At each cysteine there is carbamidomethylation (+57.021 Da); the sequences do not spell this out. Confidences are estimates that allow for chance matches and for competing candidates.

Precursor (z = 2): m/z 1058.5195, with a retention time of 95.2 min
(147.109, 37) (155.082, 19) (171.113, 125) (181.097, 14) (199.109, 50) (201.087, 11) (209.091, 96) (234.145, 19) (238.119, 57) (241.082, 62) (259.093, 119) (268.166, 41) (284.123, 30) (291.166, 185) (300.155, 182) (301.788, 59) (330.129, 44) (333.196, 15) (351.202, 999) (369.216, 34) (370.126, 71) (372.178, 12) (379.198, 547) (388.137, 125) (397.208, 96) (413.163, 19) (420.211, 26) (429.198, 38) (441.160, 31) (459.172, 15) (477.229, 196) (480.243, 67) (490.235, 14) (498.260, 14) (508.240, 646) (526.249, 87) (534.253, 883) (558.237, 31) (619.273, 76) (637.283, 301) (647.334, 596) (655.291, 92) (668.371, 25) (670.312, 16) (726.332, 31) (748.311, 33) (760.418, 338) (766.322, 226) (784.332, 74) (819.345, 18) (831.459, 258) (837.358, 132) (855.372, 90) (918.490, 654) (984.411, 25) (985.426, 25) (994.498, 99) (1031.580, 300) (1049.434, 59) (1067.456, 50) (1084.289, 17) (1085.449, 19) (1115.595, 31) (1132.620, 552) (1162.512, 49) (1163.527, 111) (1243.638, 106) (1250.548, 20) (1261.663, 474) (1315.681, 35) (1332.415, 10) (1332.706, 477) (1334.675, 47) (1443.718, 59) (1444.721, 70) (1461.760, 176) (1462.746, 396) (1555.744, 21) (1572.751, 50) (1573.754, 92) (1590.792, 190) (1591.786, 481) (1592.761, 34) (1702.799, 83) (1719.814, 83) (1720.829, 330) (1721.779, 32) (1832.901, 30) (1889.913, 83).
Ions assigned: 155.082 is internal-PG, 171.113 is internal-GL, 199.109 is a2+, 201.087 is internal-EA, 209.091 is b2-H2O+, 234.145 is y2+, 241.082 is internal-EE-H2O, 259.093 is internal-EE, 268.166 is internal-PGL, 284.123 is b3+, 291.166 is y3+, 300.155 is internal-GLE, 330.129 is internal-EEA, 369.216 is a4+, 370.126 is internal-EEE-H2O, 372.178 is internal-LEE, 379.198 is b4-H2O+, 388.137 is internal-EEE, 397.208 is b4+, 420.211 is y4+, 429.198 is internal-GLEE, 459.172 is internal-EEEA, 477.229 is y5+, 508.240 is b5-H2O+, 526.249 is b5+, 534.253 is y6+, 637.283 is b6-H2O+, 647.334 is y7+, 655.291 is b6+, 760.418 is y8+, 766.322 is b7-H2O+, 784.332 is b7+, 831.459 is y9+, 837.358 is b8-H2O+, 855.372 is b8+, 918.490 is y10+, 984.411 is b9+, 1031.580 is y11+, 1067.456 is b10-H2O+, 1085.449 is b10+, 1115.595 is y12-NH3+, 1132.620 is y12+, 1243.638 is y13-H2O+, 1261.663 is y13+, 1315.681 is y14-NH3+, 1332.706 is y14+, 1443.718 is y15-H2O+, 1444.721 is y15-NH3+, 1461.760 is y15+, 1572.751 is y16-H2O+, 1573.754 is y16-NH3+, 1590.792 is y16+, 1702.799 is y17-NH3+, 1719.814 is y17+, 1832.901 is y18+, 1889.913 is y19+
Possible peptides:
1. EPGLEEEAETLSALLGGEGSK | 99%
Chemical formula: C89H146N22O37; Protein: Protein arginine N-methyltransferase (SMACR_02353, A0A8S8ZTB2); Residues: 197-217; Species: Sordaria macrospora; Measured neutral mass: 2115.024 Da; Order not fixed by the main ion series: E1-P2, S20-K21

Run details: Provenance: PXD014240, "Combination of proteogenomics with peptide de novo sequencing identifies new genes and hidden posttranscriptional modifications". The sample originates from Sordaria macrospora. The sample: strain: R19027 (wild type); genotype: wild type; genome: PRJNA391581; material: mycelium; time: 7 days; medium: BMM liquid medium; method: trypsin digestion, pH 8. The protein sample was treated with trypsin for digestion.